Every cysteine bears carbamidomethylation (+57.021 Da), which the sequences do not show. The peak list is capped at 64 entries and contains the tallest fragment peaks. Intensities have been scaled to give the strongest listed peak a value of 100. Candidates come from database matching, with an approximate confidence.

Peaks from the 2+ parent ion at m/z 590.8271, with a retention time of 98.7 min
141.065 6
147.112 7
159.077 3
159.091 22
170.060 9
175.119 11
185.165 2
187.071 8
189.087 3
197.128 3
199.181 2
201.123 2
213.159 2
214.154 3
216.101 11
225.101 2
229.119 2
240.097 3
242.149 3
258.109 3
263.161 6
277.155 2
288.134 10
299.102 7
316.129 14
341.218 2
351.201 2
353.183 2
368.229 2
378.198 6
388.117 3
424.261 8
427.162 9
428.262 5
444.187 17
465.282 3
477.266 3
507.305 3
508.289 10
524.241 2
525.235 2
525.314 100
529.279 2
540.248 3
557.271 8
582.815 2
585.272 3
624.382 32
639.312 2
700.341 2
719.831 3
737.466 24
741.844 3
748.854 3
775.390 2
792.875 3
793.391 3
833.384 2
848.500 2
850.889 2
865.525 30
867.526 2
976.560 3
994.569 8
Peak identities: 175.119 y1 +R; 428.262 y4 +PGV; 525.314 y5 +P; 263.161 y5++; 624.382 y6 +V; 737.466 y7 +L; 865.525 y8 +Q; 994.569 y9 +E; 316.129 b2 +WE; 444.187 b3 +Q; 557.271 b4 +L; 508.289 y5-NH3; 848.500 y8-NH3; 976.560 y9-H2O; 427.162 b3-NH3; 540.248 b4-NH3; 639.312 b5-NH3; 288.134 a2; 529.279 a4; 185.165 internal-LV-CO; 197.128 internal-VP; 213.159 internal-LV; 214.154 internal-QL-CO; 240.097 internal-EQ-H2O; 242.149 internal-QL; 258.109 internal-EQ; 341.218 internal-QLV; 351.201 internal-VPPG; 159.091 imm. W
Candidate: WEQLVPPGVR (confident)
PTMs: none; Formula: C55H85N15O14; Calculated monoisotopic mass: 1179.6400 Da; Precursor error: -0.3 ppm; Share of listed intensity explained: 72%; Bond coverage: 7 of 9; Protein: Nicotinate-nucleotide adenylyltransferase (Bd2547, Q6MK64); Organism: Bdellovibrio bacteriovorus; Precursor neutral mass: 1179.640 Da

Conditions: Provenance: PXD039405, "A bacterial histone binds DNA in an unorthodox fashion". Sample details: organism: Bdellovibrio bacteriovorus; material: cells; extract: whole cell extract; method: Q Exactive, HCD, 120 min gradient. Proteolysis: trypsin. The method of fragmentation was HCD.